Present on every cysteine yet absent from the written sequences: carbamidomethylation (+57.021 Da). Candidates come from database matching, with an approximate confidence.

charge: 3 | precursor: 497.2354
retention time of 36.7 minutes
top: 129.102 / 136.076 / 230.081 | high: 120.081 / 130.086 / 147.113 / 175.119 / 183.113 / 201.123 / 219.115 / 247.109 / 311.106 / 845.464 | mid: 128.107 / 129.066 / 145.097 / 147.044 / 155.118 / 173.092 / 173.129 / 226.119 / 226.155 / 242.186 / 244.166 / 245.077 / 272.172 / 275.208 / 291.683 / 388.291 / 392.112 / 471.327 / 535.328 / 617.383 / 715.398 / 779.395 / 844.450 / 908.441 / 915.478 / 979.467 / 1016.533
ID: YM(ox)VTAEDEM(ox)LKK
Assignment confidence: near certain, 99%
Alternatives: n/a
Modifications: oxidation on M2 and oxidation on M9; Theoretical neutral mass: 1488.6840 Da; Explained intensity: 49%; Bonds covered: 8 of 11; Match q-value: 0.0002; Source protein: Cytoplasmic filament protein A (cfpA, Q73PF7); Taxon: Treponema denticola
Ions assigned: [(147.113, "y1"), (275.208, "y2"), (388.291, "y3"), (535.328, "y4"), (779.395, "y6"), (908.441, "y7"), (979.467, "y8"), (311.106, "b2"), (129.102, "y1-H2O"), (130.086, "y1-NH3"), (471.327, "y4-CH4SO"), (715.398, "y6-CH4SO"), (915.478, "y8-CH4SO"), (1016.533, "y9-CH4SO"), (247.109, "b2-CH4SO"), (392.112, "int(DEM(ox))"), (136.076, "imm. Y")]

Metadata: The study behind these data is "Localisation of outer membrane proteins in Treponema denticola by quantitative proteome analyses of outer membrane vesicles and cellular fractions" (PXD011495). The biological material was derived from Treponema denticola ATCC 35405. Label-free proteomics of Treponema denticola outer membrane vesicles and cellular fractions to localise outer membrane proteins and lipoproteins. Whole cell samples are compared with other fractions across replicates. Experimental condition: strain: ATCC 35405. Proteins were proteolysed with trypsin. Measured on Q Exactive.